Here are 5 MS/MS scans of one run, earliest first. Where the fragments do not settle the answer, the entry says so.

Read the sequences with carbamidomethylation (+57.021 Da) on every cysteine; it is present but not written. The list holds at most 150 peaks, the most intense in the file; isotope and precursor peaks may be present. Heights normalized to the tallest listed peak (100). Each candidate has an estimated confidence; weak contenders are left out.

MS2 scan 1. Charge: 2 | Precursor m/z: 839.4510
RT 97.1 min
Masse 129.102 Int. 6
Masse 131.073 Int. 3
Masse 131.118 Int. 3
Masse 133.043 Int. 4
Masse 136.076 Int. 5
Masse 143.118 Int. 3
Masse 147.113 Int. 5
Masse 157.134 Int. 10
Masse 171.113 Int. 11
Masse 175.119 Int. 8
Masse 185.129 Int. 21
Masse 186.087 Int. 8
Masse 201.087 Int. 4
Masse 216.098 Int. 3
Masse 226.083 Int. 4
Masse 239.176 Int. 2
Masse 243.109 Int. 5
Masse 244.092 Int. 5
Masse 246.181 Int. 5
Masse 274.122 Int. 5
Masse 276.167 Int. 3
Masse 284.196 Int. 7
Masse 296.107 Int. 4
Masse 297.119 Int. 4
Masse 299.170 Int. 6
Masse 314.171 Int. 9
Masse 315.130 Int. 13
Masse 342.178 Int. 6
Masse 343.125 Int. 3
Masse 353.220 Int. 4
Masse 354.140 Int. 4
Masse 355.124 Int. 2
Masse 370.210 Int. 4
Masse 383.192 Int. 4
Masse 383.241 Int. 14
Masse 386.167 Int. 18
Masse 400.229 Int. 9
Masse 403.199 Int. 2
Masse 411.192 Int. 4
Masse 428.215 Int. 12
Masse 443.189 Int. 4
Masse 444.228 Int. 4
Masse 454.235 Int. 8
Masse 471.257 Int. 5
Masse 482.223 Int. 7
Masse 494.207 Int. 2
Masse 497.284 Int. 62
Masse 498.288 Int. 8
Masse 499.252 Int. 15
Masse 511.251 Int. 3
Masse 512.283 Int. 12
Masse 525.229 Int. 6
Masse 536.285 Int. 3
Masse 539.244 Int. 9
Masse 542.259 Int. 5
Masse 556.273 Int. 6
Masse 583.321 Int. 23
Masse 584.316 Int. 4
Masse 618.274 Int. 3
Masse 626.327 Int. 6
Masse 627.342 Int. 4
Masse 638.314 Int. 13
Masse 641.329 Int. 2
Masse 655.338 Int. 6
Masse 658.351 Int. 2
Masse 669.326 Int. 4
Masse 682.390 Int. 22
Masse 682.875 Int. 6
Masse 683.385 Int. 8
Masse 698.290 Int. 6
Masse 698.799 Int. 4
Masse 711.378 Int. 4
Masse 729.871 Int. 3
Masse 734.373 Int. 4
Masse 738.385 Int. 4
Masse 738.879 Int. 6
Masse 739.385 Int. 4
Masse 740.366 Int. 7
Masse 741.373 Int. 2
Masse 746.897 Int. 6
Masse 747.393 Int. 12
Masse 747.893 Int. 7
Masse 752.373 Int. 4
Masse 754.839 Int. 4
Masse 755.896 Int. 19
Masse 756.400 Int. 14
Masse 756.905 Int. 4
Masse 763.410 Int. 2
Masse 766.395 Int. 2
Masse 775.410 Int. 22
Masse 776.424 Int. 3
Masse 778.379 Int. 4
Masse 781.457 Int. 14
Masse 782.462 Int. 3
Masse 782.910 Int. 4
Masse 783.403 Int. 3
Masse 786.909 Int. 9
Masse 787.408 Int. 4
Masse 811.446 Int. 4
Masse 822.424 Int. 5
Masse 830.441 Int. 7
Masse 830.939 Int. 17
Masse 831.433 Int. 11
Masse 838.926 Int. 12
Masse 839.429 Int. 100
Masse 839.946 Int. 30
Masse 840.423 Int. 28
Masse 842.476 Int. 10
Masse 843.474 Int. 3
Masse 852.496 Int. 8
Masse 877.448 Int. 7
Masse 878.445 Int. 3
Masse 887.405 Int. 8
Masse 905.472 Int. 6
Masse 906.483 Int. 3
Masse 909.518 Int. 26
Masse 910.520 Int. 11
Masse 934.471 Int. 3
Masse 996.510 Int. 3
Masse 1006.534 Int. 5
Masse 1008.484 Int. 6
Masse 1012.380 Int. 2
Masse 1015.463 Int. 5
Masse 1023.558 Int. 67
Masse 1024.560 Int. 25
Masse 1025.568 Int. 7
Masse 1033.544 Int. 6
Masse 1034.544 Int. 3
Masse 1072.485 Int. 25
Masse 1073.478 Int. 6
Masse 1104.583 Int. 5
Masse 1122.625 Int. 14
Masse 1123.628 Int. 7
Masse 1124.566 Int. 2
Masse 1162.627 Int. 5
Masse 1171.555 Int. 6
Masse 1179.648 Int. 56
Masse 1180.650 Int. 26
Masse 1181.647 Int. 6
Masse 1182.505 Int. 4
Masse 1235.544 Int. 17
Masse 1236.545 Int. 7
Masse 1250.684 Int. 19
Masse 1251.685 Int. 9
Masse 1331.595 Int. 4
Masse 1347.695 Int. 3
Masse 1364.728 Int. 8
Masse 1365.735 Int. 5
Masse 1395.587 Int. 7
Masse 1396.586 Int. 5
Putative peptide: unassigned

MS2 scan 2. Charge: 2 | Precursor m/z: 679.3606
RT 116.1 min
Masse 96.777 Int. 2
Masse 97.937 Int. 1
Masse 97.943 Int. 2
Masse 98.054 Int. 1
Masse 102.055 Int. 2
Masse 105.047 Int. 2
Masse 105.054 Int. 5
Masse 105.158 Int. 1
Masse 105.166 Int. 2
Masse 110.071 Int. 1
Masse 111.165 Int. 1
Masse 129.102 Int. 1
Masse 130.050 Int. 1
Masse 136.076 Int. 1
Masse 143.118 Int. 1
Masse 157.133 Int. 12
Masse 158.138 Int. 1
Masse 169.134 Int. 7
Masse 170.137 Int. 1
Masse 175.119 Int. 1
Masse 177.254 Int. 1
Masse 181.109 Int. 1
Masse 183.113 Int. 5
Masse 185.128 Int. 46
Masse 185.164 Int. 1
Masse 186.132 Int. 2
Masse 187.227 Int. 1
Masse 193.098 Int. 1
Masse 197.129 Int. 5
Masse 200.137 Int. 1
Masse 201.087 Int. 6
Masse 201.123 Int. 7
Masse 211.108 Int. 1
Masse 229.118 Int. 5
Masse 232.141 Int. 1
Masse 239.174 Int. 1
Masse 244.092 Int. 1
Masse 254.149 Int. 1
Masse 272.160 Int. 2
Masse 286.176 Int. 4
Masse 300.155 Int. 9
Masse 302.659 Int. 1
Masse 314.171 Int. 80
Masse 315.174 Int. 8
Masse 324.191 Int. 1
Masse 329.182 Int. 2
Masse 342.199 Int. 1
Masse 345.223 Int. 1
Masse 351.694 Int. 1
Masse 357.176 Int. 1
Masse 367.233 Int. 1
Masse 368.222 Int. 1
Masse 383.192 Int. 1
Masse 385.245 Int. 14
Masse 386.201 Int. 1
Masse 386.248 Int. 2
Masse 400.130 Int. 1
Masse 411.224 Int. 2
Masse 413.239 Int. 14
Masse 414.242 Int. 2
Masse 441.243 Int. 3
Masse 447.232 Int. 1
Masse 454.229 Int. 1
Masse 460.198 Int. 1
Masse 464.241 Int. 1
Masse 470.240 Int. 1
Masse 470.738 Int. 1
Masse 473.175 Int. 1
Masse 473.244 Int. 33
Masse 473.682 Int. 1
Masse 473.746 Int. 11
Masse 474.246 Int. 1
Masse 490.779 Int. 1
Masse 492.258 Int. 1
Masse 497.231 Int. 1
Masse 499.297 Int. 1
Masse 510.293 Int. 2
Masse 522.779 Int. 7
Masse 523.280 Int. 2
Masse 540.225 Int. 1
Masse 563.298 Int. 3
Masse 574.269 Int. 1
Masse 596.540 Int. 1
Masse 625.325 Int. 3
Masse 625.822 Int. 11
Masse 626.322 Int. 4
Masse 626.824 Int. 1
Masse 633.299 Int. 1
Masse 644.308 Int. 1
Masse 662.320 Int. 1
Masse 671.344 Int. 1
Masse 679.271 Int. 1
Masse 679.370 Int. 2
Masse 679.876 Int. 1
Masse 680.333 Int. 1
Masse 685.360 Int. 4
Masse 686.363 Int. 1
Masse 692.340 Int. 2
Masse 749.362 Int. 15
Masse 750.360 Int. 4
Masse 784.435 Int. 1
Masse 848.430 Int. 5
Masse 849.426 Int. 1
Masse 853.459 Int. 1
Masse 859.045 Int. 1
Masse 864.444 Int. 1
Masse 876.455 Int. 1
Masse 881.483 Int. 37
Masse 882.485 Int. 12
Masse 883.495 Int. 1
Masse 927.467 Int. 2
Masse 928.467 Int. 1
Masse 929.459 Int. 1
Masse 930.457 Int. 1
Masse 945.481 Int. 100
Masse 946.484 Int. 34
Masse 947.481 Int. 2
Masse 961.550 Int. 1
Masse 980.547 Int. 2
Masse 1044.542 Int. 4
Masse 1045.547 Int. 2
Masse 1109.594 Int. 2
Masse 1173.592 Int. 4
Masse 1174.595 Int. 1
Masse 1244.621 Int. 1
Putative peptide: unidentified

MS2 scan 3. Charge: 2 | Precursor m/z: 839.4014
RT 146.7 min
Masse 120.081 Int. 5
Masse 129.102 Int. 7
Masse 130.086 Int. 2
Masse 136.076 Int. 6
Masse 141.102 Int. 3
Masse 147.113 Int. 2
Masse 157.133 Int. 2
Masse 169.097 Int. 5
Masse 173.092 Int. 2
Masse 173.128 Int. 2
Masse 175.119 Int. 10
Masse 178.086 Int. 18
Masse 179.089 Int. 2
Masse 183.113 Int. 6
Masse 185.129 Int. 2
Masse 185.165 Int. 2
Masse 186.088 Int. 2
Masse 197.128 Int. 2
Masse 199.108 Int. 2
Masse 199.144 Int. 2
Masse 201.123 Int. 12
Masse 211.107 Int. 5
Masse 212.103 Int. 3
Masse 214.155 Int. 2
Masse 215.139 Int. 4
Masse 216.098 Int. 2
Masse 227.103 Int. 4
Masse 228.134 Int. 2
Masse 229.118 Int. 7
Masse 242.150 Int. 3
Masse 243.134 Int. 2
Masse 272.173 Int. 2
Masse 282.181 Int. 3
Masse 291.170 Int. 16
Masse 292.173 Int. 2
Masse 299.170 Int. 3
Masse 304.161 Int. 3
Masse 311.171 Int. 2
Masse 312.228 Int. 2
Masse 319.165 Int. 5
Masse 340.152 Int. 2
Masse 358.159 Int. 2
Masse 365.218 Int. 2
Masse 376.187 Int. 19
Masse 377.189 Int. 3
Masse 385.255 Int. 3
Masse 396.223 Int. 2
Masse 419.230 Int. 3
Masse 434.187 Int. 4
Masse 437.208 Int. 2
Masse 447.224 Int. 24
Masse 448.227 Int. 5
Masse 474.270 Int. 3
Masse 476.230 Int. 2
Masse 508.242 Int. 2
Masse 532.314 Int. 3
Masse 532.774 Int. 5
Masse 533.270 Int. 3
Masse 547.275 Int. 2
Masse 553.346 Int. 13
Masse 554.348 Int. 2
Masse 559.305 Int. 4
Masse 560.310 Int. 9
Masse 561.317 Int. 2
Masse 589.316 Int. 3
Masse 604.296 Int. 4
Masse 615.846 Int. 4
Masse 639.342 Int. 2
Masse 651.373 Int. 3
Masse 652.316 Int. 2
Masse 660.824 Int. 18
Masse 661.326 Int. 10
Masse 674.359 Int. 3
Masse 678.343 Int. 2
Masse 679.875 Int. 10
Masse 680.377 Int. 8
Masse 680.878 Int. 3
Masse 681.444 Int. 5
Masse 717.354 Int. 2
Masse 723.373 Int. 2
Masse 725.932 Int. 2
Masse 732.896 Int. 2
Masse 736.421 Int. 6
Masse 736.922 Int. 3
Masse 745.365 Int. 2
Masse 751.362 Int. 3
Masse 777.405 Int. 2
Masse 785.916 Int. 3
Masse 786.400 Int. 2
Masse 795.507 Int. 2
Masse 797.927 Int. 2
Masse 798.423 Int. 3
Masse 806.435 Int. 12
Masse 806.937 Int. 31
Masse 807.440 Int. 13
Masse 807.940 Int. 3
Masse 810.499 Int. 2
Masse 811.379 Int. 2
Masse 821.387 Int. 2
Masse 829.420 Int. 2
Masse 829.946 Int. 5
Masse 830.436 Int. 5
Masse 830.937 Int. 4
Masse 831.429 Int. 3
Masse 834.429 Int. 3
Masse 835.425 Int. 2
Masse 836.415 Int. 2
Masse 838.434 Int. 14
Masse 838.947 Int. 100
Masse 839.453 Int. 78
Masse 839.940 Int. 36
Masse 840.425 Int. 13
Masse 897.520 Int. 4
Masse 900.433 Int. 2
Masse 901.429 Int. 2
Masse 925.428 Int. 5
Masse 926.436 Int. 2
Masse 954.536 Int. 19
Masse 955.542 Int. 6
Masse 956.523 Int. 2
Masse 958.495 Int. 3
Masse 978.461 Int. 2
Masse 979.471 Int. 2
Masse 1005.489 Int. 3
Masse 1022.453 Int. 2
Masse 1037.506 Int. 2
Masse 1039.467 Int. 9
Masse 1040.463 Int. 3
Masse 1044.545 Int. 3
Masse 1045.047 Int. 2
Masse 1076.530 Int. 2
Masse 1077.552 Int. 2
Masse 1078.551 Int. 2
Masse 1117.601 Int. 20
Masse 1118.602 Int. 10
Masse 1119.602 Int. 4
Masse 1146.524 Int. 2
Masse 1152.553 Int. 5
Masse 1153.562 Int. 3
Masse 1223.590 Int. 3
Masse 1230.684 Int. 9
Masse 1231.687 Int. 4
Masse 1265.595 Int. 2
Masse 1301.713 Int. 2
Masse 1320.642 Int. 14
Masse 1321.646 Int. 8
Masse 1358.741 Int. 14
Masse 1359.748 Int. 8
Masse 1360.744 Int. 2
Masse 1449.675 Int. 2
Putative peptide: EVEPALNSSFGLGS[+27.9949]KD [85%] / something unlisted [15%]
Peaks accounted for: 434.187 [y4+], 547.275 [y5+], 604.296 [y6+], 751.362 [y7+], 925.428 [y9+], 1039.467 [y10+], 1152.553 [y11+], 1223.590 [y12+], 1320.642 [y13+], 660.824 [y13++], 1449.675 [y14+], 229.118 [b2+], 358.159 [b3+], 639.342 [b6+], 1022.453 [y10-NH3+], 652.316 [y13-NH3++], 211.107 [b2-H2O+], 340.152 [b3-H2O+], 437.208 [b4-H2O+], 508.242 [b5-H2O+], 201.123 [a2+], 228.134 [internal GLG], 282.181 [internal PAL], 299.170 [internal ALN], 396.223 [internal PALN], 120.081 [immonium F], 661.326 [y13++ M+1], 926.436 [y9+ M+1], 1040.463 [y10+ M+1], 1153.562 [y11+ M+1], 1321.646 [y13+ M+1]

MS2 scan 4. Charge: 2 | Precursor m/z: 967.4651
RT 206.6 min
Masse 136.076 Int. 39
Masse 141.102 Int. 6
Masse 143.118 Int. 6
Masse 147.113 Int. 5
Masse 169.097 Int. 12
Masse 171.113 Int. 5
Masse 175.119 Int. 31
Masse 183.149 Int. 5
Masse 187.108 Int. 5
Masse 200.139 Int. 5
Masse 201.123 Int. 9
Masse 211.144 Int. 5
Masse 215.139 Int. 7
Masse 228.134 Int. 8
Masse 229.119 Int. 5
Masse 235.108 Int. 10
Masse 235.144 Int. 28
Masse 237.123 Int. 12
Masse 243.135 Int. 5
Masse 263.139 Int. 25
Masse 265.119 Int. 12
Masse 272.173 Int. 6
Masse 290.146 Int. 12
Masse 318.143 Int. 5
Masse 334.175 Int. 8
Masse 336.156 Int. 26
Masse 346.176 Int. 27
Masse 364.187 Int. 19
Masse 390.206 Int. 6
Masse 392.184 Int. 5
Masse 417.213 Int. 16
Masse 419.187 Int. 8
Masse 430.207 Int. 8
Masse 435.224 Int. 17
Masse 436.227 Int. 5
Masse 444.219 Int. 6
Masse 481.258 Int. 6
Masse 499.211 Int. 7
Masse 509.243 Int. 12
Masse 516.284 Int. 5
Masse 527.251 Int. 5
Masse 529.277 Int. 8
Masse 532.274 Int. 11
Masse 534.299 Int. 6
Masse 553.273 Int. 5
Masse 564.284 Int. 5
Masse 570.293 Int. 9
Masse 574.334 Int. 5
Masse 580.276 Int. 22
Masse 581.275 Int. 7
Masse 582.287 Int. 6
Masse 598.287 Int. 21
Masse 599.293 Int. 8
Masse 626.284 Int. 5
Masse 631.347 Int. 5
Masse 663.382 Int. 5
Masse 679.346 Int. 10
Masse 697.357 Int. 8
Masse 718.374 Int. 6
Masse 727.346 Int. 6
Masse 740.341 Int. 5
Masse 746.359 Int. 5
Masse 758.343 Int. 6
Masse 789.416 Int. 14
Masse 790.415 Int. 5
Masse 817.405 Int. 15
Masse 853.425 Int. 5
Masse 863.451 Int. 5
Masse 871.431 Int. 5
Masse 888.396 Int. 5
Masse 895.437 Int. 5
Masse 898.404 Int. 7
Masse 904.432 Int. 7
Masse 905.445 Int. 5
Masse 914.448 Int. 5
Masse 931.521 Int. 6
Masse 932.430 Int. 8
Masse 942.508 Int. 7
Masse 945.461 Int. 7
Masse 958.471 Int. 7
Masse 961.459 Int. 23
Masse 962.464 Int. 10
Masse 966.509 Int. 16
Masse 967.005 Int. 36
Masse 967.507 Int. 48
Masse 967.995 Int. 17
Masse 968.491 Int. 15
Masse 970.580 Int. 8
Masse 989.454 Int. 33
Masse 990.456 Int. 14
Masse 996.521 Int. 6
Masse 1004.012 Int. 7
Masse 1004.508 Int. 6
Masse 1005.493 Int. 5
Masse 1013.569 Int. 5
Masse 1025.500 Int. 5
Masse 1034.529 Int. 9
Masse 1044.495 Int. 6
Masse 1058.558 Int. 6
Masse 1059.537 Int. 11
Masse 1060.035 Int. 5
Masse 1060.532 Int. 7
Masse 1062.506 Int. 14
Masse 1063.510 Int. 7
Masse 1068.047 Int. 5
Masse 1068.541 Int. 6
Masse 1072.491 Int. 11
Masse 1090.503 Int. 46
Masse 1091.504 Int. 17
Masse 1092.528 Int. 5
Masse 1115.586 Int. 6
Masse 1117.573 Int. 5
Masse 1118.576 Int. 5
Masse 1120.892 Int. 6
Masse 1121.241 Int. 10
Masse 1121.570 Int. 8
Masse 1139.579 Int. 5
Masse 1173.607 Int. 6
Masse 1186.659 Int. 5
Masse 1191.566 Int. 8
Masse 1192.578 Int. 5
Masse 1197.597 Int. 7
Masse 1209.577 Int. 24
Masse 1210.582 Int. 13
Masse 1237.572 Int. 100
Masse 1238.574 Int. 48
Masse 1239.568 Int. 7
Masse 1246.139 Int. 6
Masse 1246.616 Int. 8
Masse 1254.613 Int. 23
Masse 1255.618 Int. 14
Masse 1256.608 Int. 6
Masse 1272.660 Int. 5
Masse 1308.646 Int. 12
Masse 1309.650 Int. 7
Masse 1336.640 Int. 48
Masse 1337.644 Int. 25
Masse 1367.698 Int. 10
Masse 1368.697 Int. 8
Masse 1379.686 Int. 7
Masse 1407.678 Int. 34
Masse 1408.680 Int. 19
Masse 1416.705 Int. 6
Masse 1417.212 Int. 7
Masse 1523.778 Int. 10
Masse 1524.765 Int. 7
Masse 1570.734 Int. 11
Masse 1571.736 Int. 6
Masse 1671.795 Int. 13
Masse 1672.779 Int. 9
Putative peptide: YVTYAVFT[+27.9949]GDASVLEDR [60%] / YVTYAVFTGDAS[+27.9949]VLEDR [20%] / something unlisted [20%]
The doubt is over which residue is modified.
Peaks accounted for, assuming the first: 175.119 [y1+], 290.146 [y2+], 419.187 [y3+], 532.274 [y4+], 631.347 [y5+], 718.374 [y6+], 789.416 [y7+], 904.432 [y8+], 961.459 [y9+], 1090.503 [y10+], 1237.572 [y11+], 1336.640 [y12+], 1407.678 [y13+], 1570.734 [y14+], 1671.795 [y15+], 263.139 [b2+], 364.187 [b3+], 527.251 [b4+], 598.287 [b5+], 697.357 [b6+], 1072.491 [y10-H2O+], 346.176 [b3-H2O+], 509.243 [b4-H2O+], 580.276 [b5-H2O+], 679.346 [b6-H2O+], 235.144 [a2+], 570.293 [a5+], 143.118 [internal AV-CO], 169.097 [internal SV-H2O], 171.113 [internal AV], 187.108 [internal SV], 201.123 [internal VT], 215.139 [internal LE-CO], 235.108 [internal YA], 237.123 [internal TY-CO], 243.135 [internal LE], 265.119 [internal TY], 318.143 [internal TYA-H2O], 334.175 [internal YAV], 336.156 [internal TYA], 435.224 [internal VTYA], 136.076 [immonium Y], 436.227 [internal VTYA M+1], 581.275 [b5-H2O+ M+1], 599.293 [b5+ M+1], 790.415 [y7+ M+1], 962.464 [y9+ M+1], 1091.504 [y10+ M+1], 1238.574 [y11+ M+1], 1239.568 [y11+ M+2], 1337.644 [y12+ M+1], 1408.680 [y13+ M+1], 1571.736 [y14+ M+1]

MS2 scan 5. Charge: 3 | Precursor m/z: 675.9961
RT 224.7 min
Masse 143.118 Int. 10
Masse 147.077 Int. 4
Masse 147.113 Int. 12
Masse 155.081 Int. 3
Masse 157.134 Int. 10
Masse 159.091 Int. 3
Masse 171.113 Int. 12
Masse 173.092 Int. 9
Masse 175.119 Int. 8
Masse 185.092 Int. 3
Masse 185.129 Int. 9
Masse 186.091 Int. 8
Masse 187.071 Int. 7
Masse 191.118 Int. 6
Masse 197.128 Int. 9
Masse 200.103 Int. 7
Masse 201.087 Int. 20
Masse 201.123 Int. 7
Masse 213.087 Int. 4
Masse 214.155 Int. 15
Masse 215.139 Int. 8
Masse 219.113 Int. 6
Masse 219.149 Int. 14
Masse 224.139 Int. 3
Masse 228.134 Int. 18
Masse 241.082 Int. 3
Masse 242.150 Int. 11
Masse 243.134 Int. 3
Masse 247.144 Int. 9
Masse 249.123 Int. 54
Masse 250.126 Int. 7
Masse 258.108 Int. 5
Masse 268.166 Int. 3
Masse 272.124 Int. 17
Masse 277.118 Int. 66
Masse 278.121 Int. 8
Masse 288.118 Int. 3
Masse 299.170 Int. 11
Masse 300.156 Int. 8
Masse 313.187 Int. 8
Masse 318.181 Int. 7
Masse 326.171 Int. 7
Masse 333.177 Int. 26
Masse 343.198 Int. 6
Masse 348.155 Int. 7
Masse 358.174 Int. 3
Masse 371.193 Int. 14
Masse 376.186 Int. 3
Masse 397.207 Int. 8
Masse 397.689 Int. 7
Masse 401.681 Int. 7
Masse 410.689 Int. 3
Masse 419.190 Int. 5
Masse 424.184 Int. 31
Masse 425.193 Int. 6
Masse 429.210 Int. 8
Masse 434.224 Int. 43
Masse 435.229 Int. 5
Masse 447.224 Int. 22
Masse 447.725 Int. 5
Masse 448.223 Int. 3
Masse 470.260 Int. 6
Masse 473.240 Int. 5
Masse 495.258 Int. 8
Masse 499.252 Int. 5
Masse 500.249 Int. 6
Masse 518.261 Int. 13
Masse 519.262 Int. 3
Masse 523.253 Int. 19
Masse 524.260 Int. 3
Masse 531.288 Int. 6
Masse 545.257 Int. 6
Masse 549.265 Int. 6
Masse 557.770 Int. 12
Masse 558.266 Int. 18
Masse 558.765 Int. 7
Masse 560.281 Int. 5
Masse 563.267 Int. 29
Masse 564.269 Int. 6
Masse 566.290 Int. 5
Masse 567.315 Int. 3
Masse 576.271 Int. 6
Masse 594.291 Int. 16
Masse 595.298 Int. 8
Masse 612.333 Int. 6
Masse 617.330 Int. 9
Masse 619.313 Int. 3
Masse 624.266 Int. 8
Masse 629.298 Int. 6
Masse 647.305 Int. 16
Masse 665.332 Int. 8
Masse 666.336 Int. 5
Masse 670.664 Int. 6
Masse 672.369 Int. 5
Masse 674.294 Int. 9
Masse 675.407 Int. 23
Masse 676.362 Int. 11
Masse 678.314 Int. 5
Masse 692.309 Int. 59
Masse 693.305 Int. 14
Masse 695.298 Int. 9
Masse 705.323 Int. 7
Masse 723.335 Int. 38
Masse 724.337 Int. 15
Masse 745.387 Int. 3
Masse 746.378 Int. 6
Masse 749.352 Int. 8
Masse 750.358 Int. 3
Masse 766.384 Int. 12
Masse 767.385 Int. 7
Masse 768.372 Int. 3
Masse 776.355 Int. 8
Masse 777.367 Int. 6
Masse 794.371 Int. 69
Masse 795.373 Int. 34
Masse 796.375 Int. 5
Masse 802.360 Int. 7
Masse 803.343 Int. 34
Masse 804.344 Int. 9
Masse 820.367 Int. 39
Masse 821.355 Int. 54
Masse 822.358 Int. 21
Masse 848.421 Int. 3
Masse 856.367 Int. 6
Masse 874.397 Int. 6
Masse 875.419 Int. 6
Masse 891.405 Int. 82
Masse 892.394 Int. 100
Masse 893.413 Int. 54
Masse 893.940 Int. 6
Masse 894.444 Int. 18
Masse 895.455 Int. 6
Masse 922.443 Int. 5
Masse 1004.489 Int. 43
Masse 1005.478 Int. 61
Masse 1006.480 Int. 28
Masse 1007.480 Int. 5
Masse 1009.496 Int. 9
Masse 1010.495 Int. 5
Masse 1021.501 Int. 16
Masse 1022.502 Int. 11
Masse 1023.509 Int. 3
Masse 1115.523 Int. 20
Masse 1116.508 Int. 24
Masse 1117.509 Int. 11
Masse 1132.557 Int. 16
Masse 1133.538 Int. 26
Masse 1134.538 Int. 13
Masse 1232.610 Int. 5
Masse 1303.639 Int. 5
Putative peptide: FEFVAEAVQLAQEETGEK selected as M+1 [55%] / FEFVAEAVQLAQ[+0.9840]EETGEK [15%] / FEFVAEAVQ[+0.9840]LAQEETGEK [10%] / something unlisted [20%]
Peaks accounted for, assuming the first: 147.113 [y1+], 333.177 [y3+], 434.224 [y4+], 563.267 [y5+], 692.309 [y6+], 820.367 [y7+], 410.689 [y7++], 891.405 [y8+], 1004.489 [y9+], 1132.557 [y10+], 277.118 [b2+], 424.184 [b3+], 523.253 [b4+], 594.291 [b5+], 723.335 [b6+], 794.371 [b7+], 1021.501 [b9+], 545.257 [y5-H2O+], 674.294 [y6-H2O+], 802.360 [y7-H2O+], 803.343 [y7-NH3+], 401.681 [y7-H2O++], 1115.523 [y10-NH3+], 557.770 [y10-H2O++], 558.266 [y10-NH3++], 705.323 [b6-H2O+], 776.355 [b7-H2O+], 249.123 [a2+], 495.258 [a4+], 143.118 [internal VA-CO], 157.134 [internal LA-CO], 171.113 [internal VA], 173.092 [internal AE-CO], 185.129 [internal LA], 187.071 [internal GE], 200.103 [internal AQ], 201.087 [internal AE], 214.155 [internal QL-CO], 219.149 [internal FV-CO], 228.134 [internal VQ], 242.150 [internal QL], 247.144 [internal FV], 258.108 [internal QE], 272.124 [internal AEA], 288.118 [internal ETG], 299.170 [internal AVQ], 300.156 [internal VAE], 313.187 [internal QLA], 318.181 [internal FVA], 358.174 [internal EFV-H2O], 371.193 [internal VAEA], 376.186 [internal EFV], 447.224 [internal EFVA], 250.126 [a2+ M+1], 278.121 [b2+ M+1], 435.229 [y4+ M+1], 448.223 [internal EFVA M+1], 524.260 [b4+ M+1], 558.765 [y10-NH3++ M+1], 564.269 [y5+ M+1], 595.298 [b5+ M+1], 724.337 [b6+ M+1], 795.373 [b7+ M+1], 796.375 [b7+ M+2], 804.344 [y7-NH3+ M+1], 1022.502 [b9+ M+1], 1023.509 [b9+ M+2]

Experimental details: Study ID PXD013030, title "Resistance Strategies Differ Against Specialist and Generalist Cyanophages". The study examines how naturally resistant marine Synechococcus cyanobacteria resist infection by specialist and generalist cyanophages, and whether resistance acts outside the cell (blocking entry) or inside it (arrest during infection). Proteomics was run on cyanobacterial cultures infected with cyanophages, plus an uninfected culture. Experimental condition: organism: Synechococcus; treatment: cyanophage infection. Protease for the digest: trypsin. Instrument used: Q Exactive. Fragmentation used: HCD.